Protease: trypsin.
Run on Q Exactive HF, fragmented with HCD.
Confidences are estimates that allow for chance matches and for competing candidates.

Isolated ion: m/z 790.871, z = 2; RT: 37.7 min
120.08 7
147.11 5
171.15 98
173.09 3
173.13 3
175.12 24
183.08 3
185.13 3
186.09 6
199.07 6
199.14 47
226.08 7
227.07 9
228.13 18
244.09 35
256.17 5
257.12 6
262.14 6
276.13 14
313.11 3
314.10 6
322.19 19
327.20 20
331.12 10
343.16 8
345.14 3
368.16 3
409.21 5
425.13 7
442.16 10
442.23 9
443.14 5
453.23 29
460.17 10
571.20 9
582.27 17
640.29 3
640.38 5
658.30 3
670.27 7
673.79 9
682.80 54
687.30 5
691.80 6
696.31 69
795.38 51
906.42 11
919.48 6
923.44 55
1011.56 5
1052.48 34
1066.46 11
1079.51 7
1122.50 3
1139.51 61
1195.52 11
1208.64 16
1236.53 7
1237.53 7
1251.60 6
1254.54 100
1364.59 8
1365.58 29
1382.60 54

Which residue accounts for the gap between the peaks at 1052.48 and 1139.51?
The spacing of 87.03 matches serine (S), whose residue mass is 87.03.

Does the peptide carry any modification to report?
None.

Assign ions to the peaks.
[(175.12, "y1 +R"), (322.19, "y2 +F"), (453.23, "y3 +M"), (582.27, "y4 +E"), (696.31, "y5 +N"), (795.38, "y6 +V"), (923.44, "y7 +Q"), (1052.48, "y8 +E"), (1139.51, "y9 +S"), (1254.54, "y10 +D"), (1382.60, "y11 +Q"), (691.80, "y11++"), (199.14, "b2 +VV"), (327.20, "b3 +Q"), (442.23, "b4 +D"), (658.30, "b6 +SE"), (906.42, "y7-NH3"), (1122.50, "y9-NH3"), (1236.53, "y10-H2O"), (1364.59, "y11-H2O"), (1365.58, "y11-NH3"), (682.80, "y11-H2O++"), (640.29, "b6-H2O"), (171.15, "a2"), (228.13, "VQ internal"), (244.09, "QD internal"), (313.11, "QDS-H2O internal"), (331.12, "QDS internal"), (343.16, "VQD internal"), (345.14, "SEQ internal"), (460.17, "QDSE internal"), (120.08, "imm F"), (1237.53, "y10-H2O isotope")]

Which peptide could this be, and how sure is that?
VVQDSEQVNEMFR
Probability correct: 0.99

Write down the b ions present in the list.
b2, b3, b4 and b6.

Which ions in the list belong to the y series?
y1, y2, y3, y4, y5, y6, y7, y8, y9, y10 and y11.

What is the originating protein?
Sensory transduction histidine kinase (slr0073, Q55788), residues 44 to 56.

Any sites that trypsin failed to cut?
No.